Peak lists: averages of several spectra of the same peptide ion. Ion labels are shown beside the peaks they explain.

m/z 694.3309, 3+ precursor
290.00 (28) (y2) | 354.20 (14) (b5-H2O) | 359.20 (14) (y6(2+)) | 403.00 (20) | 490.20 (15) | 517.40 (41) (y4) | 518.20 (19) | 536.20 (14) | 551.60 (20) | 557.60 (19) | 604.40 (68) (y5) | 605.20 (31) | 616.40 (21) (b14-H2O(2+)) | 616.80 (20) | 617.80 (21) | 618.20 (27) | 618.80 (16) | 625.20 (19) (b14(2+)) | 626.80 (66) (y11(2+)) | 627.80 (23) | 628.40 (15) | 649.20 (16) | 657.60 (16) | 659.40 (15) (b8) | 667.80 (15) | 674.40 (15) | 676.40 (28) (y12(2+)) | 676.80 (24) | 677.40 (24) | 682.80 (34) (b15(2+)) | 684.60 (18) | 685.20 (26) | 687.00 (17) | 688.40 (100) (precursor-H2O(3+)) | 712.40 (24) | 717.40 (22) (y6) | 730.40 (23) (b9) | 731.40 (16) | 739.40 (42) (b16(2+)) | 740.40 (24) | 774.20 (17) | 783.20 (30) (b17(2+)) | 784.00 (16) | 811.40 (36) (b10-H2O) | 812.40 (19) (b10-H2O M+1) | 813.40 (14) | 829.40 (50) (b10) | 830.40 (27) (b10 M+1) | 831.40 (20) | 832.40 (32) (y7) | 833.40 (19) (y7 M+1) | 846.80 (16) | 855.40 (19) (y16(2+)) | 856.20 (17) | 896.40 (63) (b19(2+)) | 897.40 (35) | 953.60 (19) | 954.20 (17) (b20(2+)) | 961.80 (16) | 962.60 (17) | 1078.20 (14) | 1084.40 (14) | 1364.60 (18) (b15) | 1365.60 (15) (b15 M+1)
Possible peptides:
* GTGGVDTAAVGDTFDISNLDR | near certain
Elemental formula: C86H137N25O35; Calculated monoisotopic mass: 2079.9709 Da; Share of listed intensity explained: 55%

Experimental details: Sample organism: Danio rerio. The technique used to fragment the peptides was CID. Fragment tolerance: 0.5 m/z.